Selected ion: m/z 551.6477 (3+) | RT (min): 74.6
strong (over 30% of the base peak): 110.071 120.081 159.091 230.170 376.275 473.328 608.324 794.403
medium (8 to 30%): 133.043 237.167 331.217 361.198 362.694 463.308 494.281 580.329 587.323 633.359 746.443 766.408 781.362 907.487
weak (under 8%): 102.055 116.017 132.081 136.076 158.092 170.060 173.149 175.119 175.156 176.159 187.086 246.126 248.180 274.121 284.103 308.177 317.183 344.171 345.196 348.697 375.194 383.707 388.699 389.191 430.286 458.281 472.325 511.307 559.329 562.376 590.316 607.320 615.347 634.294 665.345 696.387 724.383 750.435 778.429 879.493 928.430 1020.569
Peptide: [TMT6plex]-TYNWLLC[Carbamidomethyl]PK[TMT6plex] (confidence 0.99)
Mods: a TMT 6/10/11-plex tag on the N-terminus, carbamidomethylation on C7 and a TMT 6/10/11-plex tag on K9 | Formula: C72[13C]8H123N15[15N]2O18S | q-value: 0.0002 | Observed mass: 1651.921 Da | Stretches of unproven order: none
Explained peaks: y1 = 376.275, y2 = 473.328, y2²⁺ = 237.167, y3 = 633.359, y3²⁺ = 317.183, y4 = 746.443, y7²⁺ = 580.329, b1 = 331.217, b2 = 494.281, b3 = 608.324, b4 = 794.403, b5 = 907.487, b6 = 1020.569, y3-H2O = 615.347, b3-H2O = 590.316, a4 = 766.408, a5 = 879.493, int LC[Carbamidomethyl]-CO = 246.126, int LC[Carbamidomethyl] = 274.121, Imm-C(cam) = 133.043, Imm-Y = 136.076, Imm-W = 159.091, cleaved tag = 230.170
Probably mixed in: [TMT6plex]-DLEHFFGSEWR (3+, m/z 551.27): y1 = 175.119, y2 = 361.198, b2 = 458.281, b3 = 587.323, y5 = 634.294, b4 = 724.383, y6 = 781.362, y7 = 928.430

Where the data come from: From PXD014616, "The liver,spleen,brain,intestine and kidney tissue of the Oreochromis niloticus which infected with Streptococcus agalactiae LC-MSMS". Species: Oreochromis niloticus niloticus. Tissue lysis in urea/SDS, reduction, alkylation, trypsin digestion, TMT labelling, pooling, high-pH reversed-phase fractionation, then nanoLC C18 with Q Exactive MS/MS (m/z 350-1300). Proteins were subjected to digestion with trypsin. Data were collected with HCD fragmentation on Q Exactive.